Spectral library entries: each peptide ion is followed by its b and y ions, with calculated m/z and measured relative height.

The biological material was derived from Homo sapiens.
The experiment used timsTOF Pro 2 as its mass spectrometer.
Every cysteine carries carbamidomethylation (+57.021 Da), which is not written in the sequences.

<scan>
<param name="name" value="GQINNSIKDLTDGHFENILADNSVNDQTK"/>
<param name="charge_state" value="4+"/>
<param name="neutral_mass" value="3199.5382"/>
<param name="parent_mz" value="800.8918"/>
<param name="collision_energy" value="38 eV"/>
<mz>376.219 605.289 659.336 704.357 791.389 885.426 905.432 942.448 998.990 1020.459 1055.532 1083.579 1091.050 1091.496 1148.564 1204.580 1205.585 1299.654</mz>
<intensity>606 587 494 649 342 43 307 385 999 641 148 439 354 420 579 381 575 334</intensity>
<label>"y3+" "y5+" "y12++" "y6+" "y7+" "b16++" "y8+" "b17++" "b18++" "y9+" "b19++" "b10+" "b20++" "y10+" "b21++" "y11+" "b22++" "b12+"</label>
</scan>

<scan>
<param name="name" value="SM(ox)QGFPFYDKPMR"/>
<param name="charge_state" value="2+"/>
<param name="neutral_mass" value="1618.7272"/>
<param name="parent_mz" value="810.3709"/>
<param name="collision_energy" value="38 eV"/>
<mz>403.212 531.307 567.223 646.334 811.344 974.408 1053.519 1089.435 1257.609</mz>
<intensity>834 558 570 999 441 282 251 539 509</intensity>
<label>"y3+" "y4+" "b5+" "y5+" "b7+" "b8+" "y8+" "b9+" "y10+"</label>
</scan>

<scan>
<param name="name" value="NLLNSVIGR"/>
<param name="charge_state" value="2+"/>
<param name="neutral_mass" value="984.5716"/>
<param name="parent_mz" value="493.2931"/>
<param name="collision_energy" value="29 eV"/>
<mz>455.261 531.325 641.362 645.368 758.452</mz>
<intensity>592 550 597 190 999</intensity>
<label>"b4+" "y5+" "b6+" "y6+" "y7+"</label>
</scan>

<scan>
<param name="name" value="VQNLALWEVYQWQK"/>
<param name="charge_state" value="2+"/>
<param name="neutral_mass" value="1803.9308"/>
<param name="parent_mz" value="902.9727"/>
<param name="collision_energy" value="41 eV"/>
<mz>342.177 455.261 461.251 526.298 589.309 639.382 752.373 825.462 851.441 980.484 1053.573 1166.563 1279.647 1350.684 1577.811</mz>
<intensity>522 455 577 472 999 316 544 921 278 627 372 772 494 389 328</intensity>
<label>"b3+" "b4+" "y3+" "b5+" "y4+" "b6+" "y5+" "b7+" "y6+" "y7+" "b9+" "y8+" "y9+" "y10+" "y12+"</label>
</scan>

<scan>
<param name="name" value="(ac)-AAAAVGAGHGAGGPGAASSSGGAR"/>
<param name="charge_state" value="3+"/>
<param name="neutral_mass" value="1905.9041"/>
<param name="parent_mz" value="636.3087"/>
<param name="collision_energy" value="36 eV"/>
<mz>256.129 303.178 327.166 426.235 487.736 621.295 648.806 677.316 692.332 741.346 763.369 790.880 805.395 820.391 826.398 861.917 876.432 917.444 933.454 990.475 1031.486 1102.524 1144.549 1159.545</mz>
<intensity>404 999 515 342 466 392 426 247 351 382 176 404 237 157 472 592 197 197 207 293 290 163 308 265</intensity>
<label>"b3+" "y3+" "b4+" "b5+" "y12++" "y7+" "y16++" "y17++" "y8+" "y19++" "y9+" "y20++" "b10+" "y10+" "y21++" "y22++" "b11+" "y11+" "b12+" "b13+" "y13+" "y14+" "b15+" "y15+"</label>
</scan>

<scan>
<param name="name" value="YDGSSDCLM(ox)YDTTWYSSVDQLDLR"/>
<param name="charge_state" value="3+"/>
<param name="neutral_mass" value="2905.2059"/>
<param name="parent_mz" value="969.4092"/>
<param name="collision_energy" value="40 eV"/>
<mz>785.241 898.325 931.434 1004.951 1045.360 1061.494 1314.565</mz>
<intensity>172 207 524 515 431 999 673</intensity>
<label>"b7+" "b8+" "y15++" "y16++" "b9+" "y17++" "y22++"</label>
</scan>

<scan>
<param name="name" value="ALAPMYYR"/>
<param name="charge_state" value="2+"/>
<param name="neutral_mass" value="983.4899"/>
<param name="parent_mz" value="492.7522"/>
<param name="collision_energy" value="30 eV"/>
<mz>338.182 501.246 632.286 729.339 800.376 913.460</mz>
<intensity>625 305 683 999 417 370</intensity>
<label>"y2+" "y3+" "y4+" "y5+" "y6+" "y7+"</label>
</scan>

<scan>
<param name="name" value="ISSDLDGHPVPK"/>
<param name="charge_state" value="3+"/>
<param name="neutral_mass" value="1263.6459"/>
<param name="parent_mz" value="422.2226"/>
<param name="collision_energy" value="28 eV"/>
<mz>244.166 343.234 403.182 440.287 489.256 532.772 576.288 577.346 634.367 749.394 862.478 977.505 1064.537</mz>
<intensity>966 512 503 999 872 61 622 577 540 659 393 528 516</intensity>
<label>"y2+" "y3+" "b4+" "y4+" "y9++" "y10++" "y11++" "y5+" "y6+" "y7+" "y8+" "y9+" "y10+"</label>
</scan>

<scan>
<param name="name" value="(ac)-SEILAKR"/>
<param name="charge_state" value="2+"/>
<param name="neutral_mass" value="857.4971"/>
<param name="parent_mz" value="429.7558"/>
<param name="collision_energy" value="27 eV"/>
<mz>259.092 374.251 487.335 600.419 729.462</mz>
<intensity>818 779 999 653 472</intensity>
<label>"b2+" "y3+" "y4+" "y5+" "y6+"</label>
</scan>